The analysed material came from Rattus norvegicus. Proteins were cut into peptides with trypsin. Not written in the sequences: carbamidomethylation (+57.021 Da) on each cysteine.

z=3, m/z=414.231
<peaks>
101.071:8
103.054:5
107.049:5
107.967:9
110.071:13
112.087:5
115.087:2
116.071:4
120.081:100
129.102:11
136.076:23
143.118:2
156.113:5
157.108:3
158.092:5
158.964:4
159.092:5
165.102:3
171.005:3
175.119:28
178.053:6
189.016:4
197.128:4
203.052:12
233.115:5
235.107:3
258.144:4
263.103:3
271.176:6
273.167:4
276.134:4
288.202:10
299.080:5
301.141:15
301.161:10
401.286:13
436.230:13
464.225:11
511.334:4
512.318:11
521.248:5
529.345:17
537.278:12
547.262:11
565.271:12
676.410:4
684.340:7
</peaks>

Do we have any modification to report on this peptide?
The answer is no.

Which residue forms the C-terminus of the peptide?
Residue: arginine (R).

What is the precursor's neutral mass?
In daltons, 1239.671, from (m/z − 1.00728) × 3.

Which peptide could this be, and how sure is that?
RSGYTFQLLR (99%)

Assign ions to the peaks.
ion	m/z
immonium Q	101.07
immonium R-NH3	112.09
immonium F	120.08
immonium Y	136.08
y_1-H2O	157.11
y_1-NH3	158.09
y_1	175.12
y_2-NH3	271.18
a_3	273.17
int(FQ)	276.13
y_2	288.20
b_3	301.16
y_3	401.29
a_4	436.23
b_4	464.23
y_4-H2O	511.33
y_4-NH3	512.32
y_4	529.35
a_5	537.28
b_5-H2O	547.26
b_5	565.27
y_5	676.41

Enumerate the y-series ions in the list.
y1, y2, y3, y4 and y5.

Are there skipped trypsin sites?
missed=1; after R1.